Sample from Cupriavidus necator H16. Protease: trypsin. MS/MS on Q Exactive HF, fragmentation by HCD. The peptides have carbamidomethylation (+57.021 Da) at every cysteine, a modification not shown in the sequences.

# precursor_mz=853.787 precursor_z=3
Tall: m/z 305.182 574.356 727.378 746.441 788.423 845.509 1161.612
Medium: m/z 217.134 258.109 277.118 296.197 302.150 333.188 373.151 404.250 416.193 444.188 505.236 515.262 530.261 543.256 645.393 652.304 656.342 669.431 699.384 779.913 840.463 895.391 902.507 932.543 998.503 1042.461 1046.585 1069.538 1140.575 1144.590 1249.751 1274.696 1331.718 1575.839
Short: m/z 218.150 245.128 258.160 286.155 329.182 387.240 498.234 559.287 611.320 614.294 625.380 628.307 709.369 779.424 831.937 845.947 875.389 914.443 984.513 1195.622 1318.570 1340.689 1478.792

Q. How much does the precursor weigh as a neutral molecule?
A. The value is 2558.339 Da, the product of (m/z − 1.00728) and 3.

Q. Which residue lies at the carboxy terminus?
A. Lysine, symbol K.

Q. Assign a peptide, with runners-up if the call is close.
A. AGEWVLAIGSPFGLDNSVTAGIVSAK
Conf.: 0.99

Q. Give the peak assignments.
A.
y2 218.150
y3 305.182
y4 404.250
y6 574.356
y7 645.393
y8 746.441
y9 845.509
y10 932.543
y11 1046.585
y12 1161.612
y13 1274.696
y14 1331.718
y15 1478.792
y16 1575.839
y16^2+ 788.423
y17^2+ 831.937
b3 258.109
b4 444.188
b5 543.256
b6 656.342
b7 727.378
b8 840.463
b10 984.513
y12-17 1144.590
y16-18^2+ 779.424
y16-17^2+ 779.913
b7-18 709.369
a4 416.193
a5 515.262
a7 699.384
int PF-28 217.134
int PF 245.128
int WV-28 258.160
int WV 286.155
int PFG 302.150
int AIGS 329.182
int GEW 373.151
int PFGLD 530.261

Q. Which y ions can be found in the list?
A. y2, y3, y4, y6, y7, y8, y9, y10, y11, y12, y13, y14, y15, y16 and y17.

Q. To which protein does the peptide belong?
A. Probable periplasmic serine endoprotease DegP-like (H16_A2560, Q0K8M8), residues 181 to 206.

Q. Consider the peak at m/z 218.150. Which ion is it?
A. m/z 218.150 is assigned as y2, that is, the last 2 residues (AK), charge 1+.